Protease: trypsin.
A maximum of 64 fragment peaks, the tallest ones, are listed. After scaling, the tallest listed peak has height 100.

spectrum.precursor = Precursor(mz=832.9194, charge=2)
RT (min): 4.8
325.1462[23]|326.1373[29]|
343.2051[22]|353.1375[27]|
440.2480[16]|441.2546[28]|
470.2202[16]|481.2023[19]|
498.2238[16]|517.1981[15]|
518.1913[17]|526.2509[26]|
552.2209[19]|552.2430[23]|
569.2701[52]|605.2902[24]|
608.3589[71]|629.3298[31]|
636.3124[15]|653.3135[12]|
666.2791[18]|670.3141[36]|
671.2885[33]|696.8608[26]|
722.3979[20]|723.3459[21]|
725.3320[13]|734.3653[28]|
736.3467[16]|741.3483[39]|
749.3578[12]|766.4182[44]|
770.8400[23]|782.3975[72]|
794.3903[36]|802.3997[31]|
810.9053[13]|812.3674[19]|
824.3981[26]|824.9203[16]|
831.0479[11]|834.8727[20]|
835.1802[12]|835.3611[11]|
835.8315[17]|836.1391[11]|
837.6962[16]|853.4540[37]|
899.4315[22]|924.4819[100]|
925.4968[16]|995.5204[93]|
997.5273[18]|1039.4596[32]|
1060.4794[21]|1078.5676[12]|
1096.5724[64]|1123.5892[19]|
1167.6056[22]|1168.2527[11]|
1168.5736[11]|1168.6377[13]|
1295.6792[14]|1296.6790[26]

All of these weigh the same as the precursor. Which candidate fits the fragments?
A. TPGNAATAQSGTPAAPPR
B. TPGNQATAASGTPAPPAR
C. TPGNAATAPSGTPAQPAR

Final answer: B, TPGNQATAASGTPAPPAR. The b and y ion matches total 6 for A, 15 for B and 3 for C.

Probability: 99%
Peak annotations:
343.2051 y3
481.2023 b5-NH3
498.2238 b5
552.2430 b6-NH3
569.2701 b6
608.3589 y6
670.3141 b7
696.8608 y15-NH3++
723.3459 b8-H2O
741.3483 b8
766.4182 y8
782.3975 y17++
794.3903 b9-H2O
824.3981 precursor-NH3++
853.4540 y9
899.4315 b10
924.4819 y10
995.5204 y11
1039.4596 b12-H2O
1078.5676 y12-H2O
1096.5724 y12
1167.6056 y13
1295.6792 y14